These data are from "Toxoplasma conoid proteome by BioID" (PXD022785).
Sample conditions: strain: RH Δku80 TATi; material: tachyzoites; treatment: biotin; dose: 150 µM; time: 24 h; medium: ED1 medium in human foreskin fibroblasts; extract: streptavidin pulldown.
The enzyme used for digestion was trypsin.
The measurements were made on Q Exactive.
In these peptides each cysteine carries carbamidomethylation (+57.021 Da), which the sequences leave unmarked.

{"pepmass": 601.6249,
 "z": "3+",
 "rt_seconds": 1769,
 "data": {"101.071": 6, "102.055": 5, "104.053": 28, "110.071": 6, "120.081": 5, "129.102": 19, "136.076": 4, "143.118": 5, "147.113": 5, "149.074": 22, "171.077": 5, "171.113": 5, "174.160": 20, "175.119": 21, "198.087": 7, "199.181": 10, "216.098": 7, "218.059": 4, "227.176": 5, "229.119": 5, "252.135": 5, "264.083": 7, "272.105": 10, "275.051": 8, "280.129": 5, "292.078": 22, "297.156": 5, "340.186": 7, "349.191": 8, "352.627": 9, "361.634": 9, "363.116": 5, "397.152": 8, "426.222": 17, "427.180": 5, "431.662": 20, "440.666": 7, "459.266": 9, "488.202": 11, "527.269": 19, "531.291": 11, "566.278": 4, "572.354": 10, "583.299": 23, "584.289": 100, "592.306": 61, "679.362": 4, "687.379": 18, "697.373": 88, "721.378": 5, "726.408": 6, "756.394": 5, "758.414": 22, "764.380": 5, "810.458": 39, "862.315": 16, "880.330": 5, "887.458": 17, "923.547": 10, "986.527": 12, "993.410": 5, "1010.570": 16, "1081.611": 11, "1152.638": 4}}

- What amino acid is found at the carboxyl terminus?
  Arginine (R)

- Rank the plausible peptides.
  {"MCASNSAASLIIGTGGHR": "99%"}

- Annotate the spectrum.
  - 104.053: Imm-M
- 110.071: Imm-H
- 143.118: internal IG-CO
- 171.113: internal IG
- 175.119: y(1)
- 198.087: internal GTG-H2O
- 199.181: internal LI-CO
- 216.098: internal GTG
- 227.176: internal LI
- 264.083: a(2)
- 292.078: b(2)
- 340.186: y(7)-H2O++
- 349.191: y(7)++
- 363.116: b(3)
- 426.222: y(4)
- 527.269: y(5)
- 566.278: y(6)-H2O
- 584.289: y(6)
- 679.362: y(7)-H2O
- 697.373: y(7)
- 756.394: y(16)++
- 810.458: y(8)
- 862.315: b(9)-H2O
- 880.330: b(9)
- 923.547: y(9)
- 993.410: b(10)
- 1010.570: y(10)
- 1081.611: y(11)
- 1152.638: y(12)